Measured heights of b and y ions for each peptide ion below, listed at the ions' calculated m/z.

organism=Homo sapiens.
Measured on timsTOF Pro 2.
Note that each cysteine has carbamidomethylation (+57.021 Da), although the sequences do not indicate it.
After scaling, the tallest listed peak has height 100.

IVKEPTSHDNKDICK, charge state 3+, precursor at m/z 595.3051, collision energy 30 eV
- 307.143 89 (y2)
- 535.254 26 (y4)
- 609.283 77 (y10^2)
- 657.809 100 (y11^2)
- 722.330 54 (y12^2)
- 786.378 76 (y13^2)
- 835.912 88 (y14^2)
- 892.419 37 (y7)
- 1029.478 16 (y8)
- 1217.558 36 (y10)

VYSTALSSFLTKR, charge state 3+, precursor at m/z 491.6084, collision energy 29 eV
- 605.843 24 (y11^2)
- 664.414 64 (y5)
- 751.446 83 (y6)
- 838.478 100 (y7)
- 951.562 57 (y8)
- 1022.599 47 (y9)
- 1123.647 57 (y10)

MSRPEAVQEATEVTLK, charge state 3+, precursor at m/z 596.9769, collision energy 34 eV
- 219.080 52 (b2)
- 260.197 50 (y2)
- 460.313 47 (y4)
- 550.264 69 (b10^2)
- 589.356 55 (y5)
- 601.276 36 (b5)
- 672.313 55 (b6)
- 690.403 31 (y6)
- 761.440 41 (y7)
- 771.382 30 (b7)
- 890.483 100 (y8)
- 899.440 40 (b8)
- 1018.542 33 (y9)
- 1028.483 23 (b9)

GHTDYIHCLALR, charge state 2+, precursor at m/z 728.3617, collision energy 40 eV
- 195.088 51 (b2)
- 288.203 33 (y2)
- 296.135 66 (b3)
- 359.240 100 (y3)
- 411.162 38 (b4)
- 472.324 62 (y4)
- 574.226 74 (b5)
- 632.355 34 (y5)
- 687.310 42 (b6)
- 769.414 54 (y6)
- 824.369 21 (b7)
- 882.498 44 (y7)
- 1045.561 37 (y8)
- 1097.483 26 (b9)
- 1160.588 12 (y9)
- 1168.520 18 (b10)
- 1261.636 70 (y10)
- 1281.604 31 (b11)

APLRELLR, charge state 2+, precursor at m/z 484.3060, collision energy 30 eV
- 288.203 76 (y2)
- 401.287 46 (y3)
- 438.282 61 (b4)
- 530.330 62 (y4)
- 567.325 100 (b5)
- 680.409 39 (b6)
- 793.493 46 (b7)
- 799.515 29 (y6)

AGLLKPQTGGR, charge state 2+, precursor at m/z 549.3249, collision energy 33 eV
- 242.150 17 (b3)
- 355.234 22 (b4)
- 518.268 26 (y5)
- 615.321 100 (y6)
- 743.416 22 (y7)
- 856.500 26 (y8)

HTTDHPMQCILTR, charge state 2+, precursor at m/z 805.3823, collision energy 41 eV
- 455.188 100 (b4)
- 592.247 41 (b5)
- 662.365 89 (y5)
- 1018.517 15 (y8)
- 1334.598 38 (b11)

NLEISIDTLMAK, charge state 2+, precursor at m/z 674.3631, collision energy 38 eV
- 357.177 64 (b3)
- 462.274 66 (y4)
- 563.322 63 (y5)
- 678.349 84 (y6)
- 791.433 28 (y7)
- 878.465 95 (y8)
- 991.549 64 (y9)
- 1120.592 100 (y10)

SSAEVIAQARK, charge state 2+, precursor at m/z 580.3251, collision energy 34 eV
- 375.151 40 (b4)
- 474.219 31 (b5)
- 502.310 53 (y4)
- 573.347 100 (y5)
- 587.304 30 (b6)
- 686.431 37 (y6)
- 785.499 26 (y7)
- 914.542 17 (y8)
- 985.579 35 (y9)
- 1072.611 25 (y10)